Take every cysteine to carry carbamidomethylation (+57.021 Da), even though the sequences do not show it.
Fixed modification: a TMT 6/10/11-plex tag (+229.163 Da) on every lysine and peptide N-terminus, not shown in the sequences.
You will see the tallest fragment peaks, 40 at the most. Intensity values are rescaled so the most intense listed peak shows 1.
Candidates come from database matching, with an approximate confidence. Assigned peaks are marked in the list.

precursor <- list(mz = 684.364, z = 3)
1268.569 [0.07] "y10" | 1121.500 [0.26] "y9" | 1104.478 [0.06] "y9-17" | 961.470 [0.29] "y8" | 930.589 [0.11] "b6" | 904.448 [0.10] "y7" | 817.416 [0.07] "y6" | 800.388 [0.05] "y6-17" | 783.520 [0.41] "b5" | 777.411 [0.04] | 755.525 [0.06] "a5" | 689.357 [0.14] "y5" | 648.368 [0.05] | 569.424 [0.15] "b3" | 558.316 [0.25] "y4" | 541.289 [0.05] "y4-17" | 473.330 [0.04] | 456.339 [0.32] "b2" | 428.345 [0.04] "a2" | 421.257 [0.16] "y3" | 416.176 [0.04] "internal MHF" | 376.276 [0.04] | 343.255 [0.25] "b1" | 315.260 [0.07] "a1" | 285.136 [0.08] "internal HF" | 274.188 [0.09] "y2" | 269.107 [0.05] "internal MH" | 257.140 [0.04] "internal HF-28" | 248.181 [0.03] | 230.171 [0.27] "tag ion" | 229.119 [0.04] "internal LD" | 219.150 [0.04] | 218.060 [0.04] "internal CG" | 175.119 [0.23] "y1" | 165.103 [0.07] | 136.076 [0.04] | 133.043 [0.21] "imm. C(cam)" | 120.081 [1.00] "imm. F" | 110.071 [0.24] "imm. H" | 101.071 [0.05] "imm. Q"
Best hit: LILDVFCGSQMHFVR
Confidence in the match: 0.99
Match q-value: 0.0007
Protein: Glucose-6-phosphate 1-dehydrogenase (G6PD, P11413)
Organism: Homo sapiens
Neutral mass: 2050.070 Da

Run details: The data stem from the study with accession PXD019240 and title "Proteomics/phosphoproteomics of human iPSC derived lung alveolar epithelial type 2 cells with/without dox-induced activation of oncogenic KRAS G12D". Origin (species): Homo sapiens. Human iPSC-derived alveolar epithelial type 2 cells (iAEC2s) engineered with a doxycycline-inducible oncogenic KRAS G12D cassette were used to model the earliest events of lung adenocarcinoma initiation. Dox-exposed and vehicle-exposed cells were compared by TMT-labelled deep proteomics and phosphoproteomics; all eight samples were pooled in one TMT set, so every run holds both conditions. Sample conditions: strain: iPSC line with NKX2-1 GFP and SFTPC tdTomato reporters; material: iPSC-derived alveolar epithelial type 2 cells; genotype: doxycycline-inducible KRAS G12D in AAVS1; extract: whole proteome; tmt mix: doxycycline vs vehicle. Proteins were subjected to digestion with trypsin. The instrument used was Q Exactive HF-X. The peak lists were processed by MaxQuant, which moves fragments of known charge to their 1+ m/z.